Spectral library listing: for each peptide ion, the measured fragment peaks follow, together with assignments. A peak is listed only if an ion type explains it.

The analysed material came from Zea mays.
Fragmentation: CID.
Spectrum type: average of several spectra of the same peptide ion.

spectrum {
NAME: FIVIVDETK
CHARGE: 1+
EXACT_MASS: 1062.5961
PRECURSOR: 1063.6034
Mass;Rel. Int.;ion
360.217;305;b3
425.301;259;internal-IVIV
445.309;270;a4
473.306;911;b4
474.301;415;b4 M+1
492.226;1000;y4
544.374;299;a5
572.366;51;b5
591.292;380;y5
592.287;202;y5 M+1
669.394;296;b6-H2O
687.392;326;b6
688.406;154;b6 M+1
704.381;614;y6
803.444;234;y7
816.433;552;b7
917.519;253;b8
}
Reliability: very strong